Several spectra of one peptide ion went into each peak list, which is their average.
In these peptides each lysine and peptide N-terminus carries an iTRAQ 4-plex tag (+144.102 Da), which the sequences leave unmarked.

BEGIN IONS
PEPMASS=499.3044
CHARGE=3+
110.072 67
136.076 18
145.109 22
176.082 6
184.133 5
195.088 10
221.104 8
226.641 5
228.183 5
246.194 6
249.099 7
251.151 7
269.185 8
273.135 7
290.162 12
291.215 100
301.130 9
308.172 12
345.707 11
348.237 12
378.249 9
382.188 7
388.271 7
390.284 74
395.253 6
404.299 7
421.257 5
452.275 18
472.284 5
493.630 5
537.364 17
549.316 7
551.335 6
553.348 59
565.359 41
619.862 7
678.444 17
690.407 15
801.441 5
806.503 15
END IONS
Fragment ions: y1+ 291.215 | y2+ 390.284 | y3+ 553.348 | y4+ 690.407 | y4++ 345.707 | y8++ 551.335 | y9++ 619.862 | b2+ 395.253 | b3+ 452.275 | b3++ 226.641 | b4+ 565.359 | b5+ 678.444 | b6+ 806.503 | b7++ 472.284 | y5-NH3+ 801.441 | a4+ 537.364 | p-NH3+++ 493.630 | int HG 195.088 | int HY-CO 273.135 | int HY 301.130 | int HGL 308.172 | int HGLL 421.257 | H immonium 110.072 | Y immonium 136.076 | intact tag 145.109
Call: LHGLLQHYVK
Reliability: 99%
Lower-ranked matches: n/a
PTMs: only the fixed ones; Chemical formula: C65[13C]6H114N18[15N]2O15; Theoretical neutral mass: 1494.8915 Da; Backbone bonds with an ion: 9 of 9

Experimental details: The sample derives from Plasmodium falciparum. Tandem mass spectra were obtained by HCD.